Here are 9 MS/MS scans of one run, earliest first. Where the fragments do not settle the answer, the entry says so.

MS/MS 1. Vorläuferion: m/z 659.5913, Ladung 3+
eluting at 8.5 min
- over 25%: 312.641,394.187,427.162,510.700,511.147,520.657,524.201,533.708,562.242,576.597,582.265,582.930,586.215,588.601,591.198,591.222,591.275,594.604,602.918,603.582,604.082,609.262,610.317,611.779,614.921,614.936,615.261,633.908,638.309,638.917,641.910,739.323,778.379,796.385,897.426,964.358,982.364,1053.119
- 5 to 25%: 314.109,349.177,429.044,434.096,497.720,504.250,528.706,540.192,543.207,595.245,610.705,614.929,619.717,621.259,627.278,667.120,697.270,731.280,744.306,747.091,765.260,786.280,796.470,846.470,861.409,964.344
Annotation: 349.18 is y3 +SSR, 638.31 is y6 +STT, 796.39 is y8 +GT, 897.43 is y9 +T, 591.20 is b10²⁺, 619.72 is b11²⁺ +G, 778.38 is y8-H2O, 504.25 is y10-H2O²⁺, 591.28 is y12-H3PO4²⁺, 982.36 is b9-H3PO4, 610.71 is b11-H2O²⁺
Sequences that fit:
1. S(ph)RTGSESS(ph)QTGTSTTSSR: very weak
2. SRTGS(ph)ESS(ph)QTGTSTTSSR: very weak
3. SRTGS(ph)ES(ph)SQTGTSTTSSR: very weak
4. S(ph)RTGSES(ph)SQTGTSTTSSR: very weak

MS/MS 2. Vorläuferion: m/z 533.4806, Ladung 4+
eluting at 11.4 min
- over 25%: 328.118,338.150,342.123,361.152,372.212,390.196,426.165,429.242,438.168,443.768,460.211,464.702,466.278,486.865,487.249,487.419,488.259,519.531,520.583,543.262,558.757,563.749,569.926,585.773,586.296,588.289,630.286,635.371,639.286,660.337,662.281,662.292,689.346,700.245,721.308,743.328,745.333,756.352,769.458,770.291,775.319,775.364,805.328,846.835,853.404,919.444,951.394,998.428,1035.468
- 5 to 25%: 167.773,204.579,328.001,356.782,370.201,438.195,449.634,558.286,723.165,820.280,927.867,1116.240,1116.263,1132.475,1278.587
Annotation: 390.20 is y3 +ENK, 487.25 is y4 +P, 558.29 is y5 +A, 639.29 is b11²⁺, 756.35 is y7-H3PO4, 853.40 is y8-H3PO4, 700.25 is b6-NH3, 630.29 is b11-H2O²⁺
Sequences that fit:
1. QEDTENHPKTPES(ph)APENK: strong
2. QEDTENHPKT(ph)PESAPENK: very weak
Cleavages seen: 4 of 17; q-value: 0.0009; Order taken from the database: Q1-P11, E12-S13, E16-K18

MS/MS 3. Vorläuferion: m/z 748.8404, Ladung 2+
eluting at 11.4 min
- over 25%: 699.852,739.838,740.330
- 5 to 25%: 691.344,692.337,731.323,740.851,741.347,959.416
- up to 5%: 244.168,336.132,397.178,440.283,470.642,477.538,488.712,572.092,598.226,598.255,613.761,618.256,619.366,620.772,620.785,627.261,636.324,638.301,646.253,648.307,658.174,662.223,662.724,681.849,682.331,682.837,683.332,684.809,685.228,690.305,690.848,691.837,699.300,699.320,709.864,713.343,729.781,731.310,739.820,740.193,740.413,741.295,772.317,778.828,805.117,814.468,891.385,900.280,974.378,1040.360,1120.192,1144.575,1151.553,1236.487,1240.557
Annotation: 244.17 is y2 +PK, 440.28 is y4 +PV, 1240.56 is y11, 620.79 is y11²⁺, 684.81 is y12²⁺ +Q, 627.26 is b11²⁺, 959.42 is b9-H3PO4, 1040.36 is b9-NH3, 1236.49 is b11-NH3, 618.26 is b11-H2O²⁺, 699.85 is precursor-H3PO4²⁺, 739.84 is precursor-H2O²⁺, 740.33 is precursor-NH3²⁺
Sequences that fit:
1. QQSSSSRES(ph)PVPK: weak
2. QQS(ph)SSSRESPVPK: very weak
3. QQSSSS(ph)RESPVPK: very weak
4. QQSS(ph)SSRESPVPK: very weak

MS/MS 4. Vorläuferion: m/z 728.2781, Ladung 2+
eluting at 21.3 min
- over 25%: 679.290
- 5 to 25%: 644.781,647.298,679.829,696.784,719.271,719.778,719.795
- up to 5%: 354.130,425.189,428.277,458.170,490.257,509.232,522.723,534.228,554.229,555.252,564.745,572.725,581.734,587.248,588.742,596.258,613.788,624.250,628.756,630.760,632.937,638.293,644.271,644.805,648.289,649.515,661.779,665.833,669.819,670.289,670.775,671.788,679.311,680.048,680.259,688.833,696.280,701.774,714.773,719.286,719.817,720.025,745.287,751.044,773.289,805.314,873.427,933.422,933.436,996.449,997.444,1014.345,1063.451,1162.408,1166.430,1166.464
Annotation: 425.19 is y3 +MM(ox)K, 554.23 is y4 +E, 933.42 is y7 +HLE, 596.26 is y9²⁺ +EE, 644.78 is y10²⁺ +P, 773.29 is b6, 1162.41 is b9 +EEM, 522.72 is y8-H2O²⁺, 587.25 is y9-H2O²⁺, 679.29 is precursor-H3PO4²⁺, 696.28 is precursor-CH4SO²⁺, 719.27 is precursor-H2O²⁺, 719.78 is precursor-NH3²⁺
Sequences that fit:
1. S(ph)PEEHLEEMM(ox)K: moderate
2. S(ph)PEEHLEEM(ox)MK: very weak

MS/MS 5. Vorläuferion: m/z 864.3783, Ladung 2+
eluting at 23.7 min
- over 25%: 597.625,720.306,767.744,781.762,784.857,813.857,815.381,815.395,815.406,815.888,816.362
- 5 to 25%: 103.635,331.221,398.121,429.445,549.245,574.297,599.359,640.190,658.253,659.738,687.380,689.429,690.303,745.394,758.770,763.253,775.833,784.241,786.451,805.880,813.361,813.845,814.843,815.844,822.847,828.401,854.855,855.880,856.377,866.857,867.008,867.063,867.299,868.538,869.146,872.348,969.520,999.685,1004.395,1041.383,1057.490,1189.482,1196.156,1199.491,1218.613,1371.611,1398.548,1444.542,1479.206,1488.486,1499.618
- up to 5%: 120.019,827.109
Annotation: 574.30 is y5, 687.38 is y6 +I, 786.45 is y7 +V, 813.86 is y14²⁺, 1041.38 is b9, 815.40 is precursor-H3PO4²⁺
Sequences that fit:
1. TKGDS(ph)DEEVIQDGVR: weak
2. T(ph)KGDSDEEVIQDGVR: very weak

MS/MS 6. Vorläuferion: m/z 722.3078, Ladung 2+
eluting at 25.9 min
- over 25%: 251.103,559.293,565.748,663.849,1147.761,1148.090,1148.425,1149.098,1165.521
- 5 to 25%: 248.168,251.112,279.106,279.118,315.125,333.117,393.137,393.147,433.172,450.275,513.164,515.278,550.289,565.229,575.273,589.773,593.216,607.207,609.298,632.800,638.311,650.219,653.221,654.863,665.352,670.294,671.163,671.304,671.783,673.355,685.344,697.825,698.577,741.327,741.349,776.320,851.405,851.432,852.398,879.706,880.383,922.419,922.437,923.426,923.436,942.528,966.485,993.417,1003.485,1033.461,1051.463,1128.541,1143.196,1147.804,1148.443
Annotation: 851.41 is y6, 922.44 is y7 +A, 1051.46 is y8 +E, 1165.52 is y9 +N, 393.14 is b3 +DYN, 593.22 is b5 +EA, 671.30 is y5-NH3, 1033.46 is y8-H2O, 251.10 is a2, 565.23 is a5
Sequences that fit:
1. DYNEAYNYYTK: strong
Cleavages seen: 4 of 10; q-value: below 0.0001; Order taken from the database: D1-Y2, Y6-K11

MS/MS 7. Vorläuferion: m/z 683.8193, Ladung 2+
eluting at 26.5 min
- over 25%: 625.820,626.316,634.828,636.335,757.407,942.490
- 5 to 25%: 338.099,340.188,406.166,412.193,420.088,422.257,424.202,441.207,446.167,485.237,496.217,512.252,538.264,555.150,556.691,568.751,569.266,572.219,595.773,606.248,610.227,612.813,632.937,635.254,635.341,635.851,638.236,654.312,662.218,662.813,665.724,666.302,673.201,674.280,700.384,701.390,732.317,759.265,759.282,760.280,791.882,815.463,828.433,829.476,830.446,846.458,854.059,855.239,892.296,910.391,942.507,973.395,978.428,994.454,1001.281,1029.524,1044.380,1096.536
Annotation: 700.38 is y6, 757.41 is y7 +G, 828.43 is y8 +A, 942.49 is y9 +N, 1029.52 is y10 +S, 610.23 is b6, 441.21 is b5-H3PO4, 512.25 is b6-H3PO4, 569.27 is b7-H3PO4, 910.39 is b10-H3PO4, 634.83 is precursor-H3PO4²⁺, 340.19 is int. PEI
Sequences that fit:
1. GS(ph)LSNAGDPEIVK: strong
2. GSLS(ph)NAGDPEIVK: very weak
Cleavages seen: 5 of 12; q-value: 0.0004; Order taken from the database: G1-L3, D8-K13

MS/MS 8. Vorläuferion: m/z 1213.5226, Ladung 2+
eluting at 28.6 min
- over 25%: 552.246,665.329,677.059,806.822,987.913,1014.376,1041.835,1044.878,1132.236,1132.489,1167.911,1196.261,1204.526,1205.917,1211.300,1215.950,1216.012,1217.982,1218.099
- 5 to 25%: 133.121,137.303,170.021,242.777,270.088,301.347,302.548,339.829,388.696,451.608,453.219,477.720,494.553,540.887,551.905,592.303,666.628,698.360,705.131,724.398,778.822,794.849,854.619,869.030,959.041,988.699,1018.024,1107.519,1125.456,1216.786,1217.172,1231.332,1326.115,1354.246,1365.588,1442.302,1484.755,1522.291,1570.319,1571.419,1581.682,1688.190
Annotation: 552.25 is b5, 665.33 is b6 +I, 778.82 is y13-NH3²⁺, 1204.53 is precursor-H2O²⁺
Sequences that fit:
1. HGDEIITSTTSNY(ph)ETQTFSSK: very weak
2. HGDEIITSTTSNYETQTFSS(ph)K: very weak
3. HGDEIITSTTSNYETQTFS(ph)SK: very weak
4. HGDEIITSTTSNYETQT(ph)FSSK: very weak

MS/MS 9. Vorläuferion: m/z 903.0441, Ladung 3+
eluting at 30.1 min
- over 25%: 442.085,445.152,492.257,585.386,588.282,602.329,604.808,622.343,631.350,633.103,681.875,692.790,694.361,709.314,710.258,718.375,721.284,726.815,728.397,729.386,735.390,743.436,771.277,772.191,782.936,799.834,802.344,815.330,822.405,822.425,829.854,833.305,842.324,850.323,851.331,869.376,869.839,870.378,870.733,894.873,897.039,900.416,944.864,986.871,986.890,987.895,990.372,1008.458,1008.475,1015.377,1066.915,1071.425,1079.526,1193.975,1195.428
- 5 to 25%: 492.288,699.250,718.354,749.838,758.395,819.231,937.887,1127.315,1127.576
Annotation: 492.29 is y4, 735.39 is y7 +GGE, 822.41 is y8 +S, 1008.48 is y10 +GE, 1079.53 is y11 +A, 726.82 is y14²⁺ +DEE, 990.37 is y18²⁺, 728.40 is b7, 850.32 is b15²⁺, 986.87 is b18²⁺ +GES, 1015.38 is b19²⁺ +G, 718.35 is y7-NH3, 1066.92 is y20-NH3²⁺, 829.85 is b16-H3PO4²⁺, 869.84 is b16-H2O²⁺, 937.89 is b18-H3PO4²⁺, 870.38 is precursor-H3PO4³⁺, 897.04 is precursor-H2O³⁺
Sequences that fit:
1. KQETAAVC(cam)GET(ph)DEEAGESGGEGIFR: moderate
2. KQET(ph)AAVC(cam)GETDEEAGESGGEGIFR: very weak

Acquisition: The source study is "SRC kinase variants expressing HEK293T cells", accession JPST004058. Source species: Homo sapiens. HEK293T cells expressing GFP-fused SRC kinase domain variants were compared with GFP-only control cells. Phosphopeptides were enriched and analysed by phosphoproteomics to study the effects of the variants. Recorded for this sample: strain: HEK293T; material: cell lysate; extract: TiO2 phosphopeptide enrichment. The enzyme used for digestion was trypsin.